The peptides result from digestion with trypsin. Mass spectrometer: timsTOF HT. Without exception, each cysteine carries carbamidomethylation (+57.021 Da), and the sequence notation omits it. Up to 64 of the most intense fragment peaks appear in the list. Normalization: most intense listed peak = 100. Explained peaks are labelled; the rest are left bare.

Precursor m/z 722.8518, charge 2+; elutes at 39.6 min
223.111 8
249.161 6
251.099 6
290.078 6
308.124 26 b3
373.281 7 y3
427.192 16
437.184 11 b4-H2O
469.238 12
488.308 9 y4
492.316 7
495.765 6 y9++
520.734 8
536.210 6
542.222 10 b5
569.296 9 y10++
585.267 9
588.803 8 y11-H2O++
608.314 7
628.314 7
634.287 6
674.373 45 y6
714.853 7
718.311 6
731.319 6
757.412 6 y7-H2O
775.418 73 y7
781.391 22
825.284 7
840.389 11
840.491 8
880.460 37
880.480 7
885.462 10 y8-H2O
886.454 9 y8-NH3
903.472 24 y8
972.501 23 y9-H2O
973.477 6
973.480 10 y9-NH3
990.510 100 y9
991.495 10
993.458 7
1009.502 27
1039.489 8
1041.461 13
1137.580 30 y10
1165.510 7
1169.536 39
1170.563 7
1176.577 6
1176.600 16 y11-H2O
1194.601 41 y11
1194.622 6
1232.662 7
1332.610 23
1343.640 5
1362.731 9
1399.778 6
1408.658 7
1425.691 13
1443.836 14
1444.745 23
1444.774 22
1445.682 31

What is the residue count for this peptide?
Its length is 13 residues.

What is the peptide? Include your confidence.
- SYGFSQTGEDLLK 99%

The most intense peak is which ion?
At m/z 990.510 the ion is y9, which denotes the last 9 residues (SQTGEDLLK), charge 1+.

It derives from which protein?
Polyketide cyclase (D1632_11700, A0A3M7L6S2), residues 100 to 112 (other genes whose proteins hold it: 1).

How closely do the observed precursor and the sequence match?
+0.6 ppm, based on a calculated m/z of 722.8514.